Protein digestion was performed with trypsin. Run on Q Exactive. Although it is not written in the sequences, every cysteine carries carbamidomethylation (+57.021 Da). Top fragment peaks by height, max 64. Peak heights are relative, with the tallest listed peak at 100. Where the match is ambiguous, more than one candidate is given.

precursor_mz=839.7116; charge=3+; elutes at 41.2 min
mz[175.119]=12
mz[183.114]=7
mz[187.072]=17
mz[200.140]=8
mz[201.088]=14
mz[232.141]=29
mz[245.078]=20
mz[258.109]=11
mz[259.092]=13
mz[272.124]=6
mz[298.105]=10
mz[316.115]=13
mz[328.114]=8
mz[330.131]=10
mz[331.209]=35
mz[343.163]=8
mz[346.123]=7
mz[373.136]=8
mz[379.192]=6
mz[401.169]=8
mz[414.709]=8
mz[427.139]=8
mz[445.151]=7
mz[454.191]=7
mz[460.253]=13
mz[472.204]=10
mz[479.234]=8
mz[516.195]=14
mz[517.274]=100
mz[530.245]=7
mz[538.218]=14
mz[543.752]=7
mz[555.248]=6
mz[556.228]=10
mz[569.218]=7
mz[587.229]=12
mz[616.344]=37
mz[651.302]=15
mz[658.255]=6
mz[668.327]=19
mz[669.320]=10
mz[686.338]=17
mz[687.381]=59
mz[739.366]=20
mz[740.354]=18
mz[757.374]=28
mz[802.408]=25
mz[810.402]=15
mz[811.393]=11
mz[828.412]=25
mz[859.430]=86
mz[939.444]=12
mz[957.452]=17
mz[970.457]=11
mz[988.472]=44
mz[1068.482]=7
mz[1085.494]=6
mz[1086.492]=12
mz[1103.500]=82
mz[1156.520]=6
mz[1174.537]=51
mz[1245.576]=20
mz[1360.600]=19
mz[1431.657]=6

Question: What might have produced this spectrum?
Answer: QVDETLAAEEADAADEGDAVGEVGR
Assignment confidence: 99%
Alternative assignments: none

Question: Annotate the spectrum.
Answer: y1 (175.119); y2 (232.141); y3 (331.209); y4 (460.253); y5 (517.274); y6 (616.344); y7 (687.381); y8 (802.408); y9 (859.430); y10 (988.472); y11 (1103.500); y12 (1174.537); y13 (1245.576); y14 (1360.600); b3 (343.163); b4 (472.204); b6 (686.338); b7 (757.374); b8 (828.412); b9 (957.452); b10 (1086.492); y10-H2O (970.457); y11-H2O (1085.494); y12-H2O (1156.520); b4-H2O (454.191); b5-H2O (555.248); b5-NH3 (556.228); b6-H2O (668.327); b7-H2O (739.366); b7-NH3 (740.354); b8-H2O (810.402); b8-NH3 (811.393); b9-H2O (939.444); b10-H2O (1068.482); a2 (200.140); internal-AD (187.072); internal-AE (201.088); internal-DE (245.078); internal-ADA (258.109); internal-EE (259.092); internal-AAE (272.124); internal-EAD-H2O (298.105); internal-EAD (316.115); internal-DET-H2O (328.114); internal-AEE (330.131); internal-DET (346.123); internal-DAAD (373.136); internal-AAEE (401.169)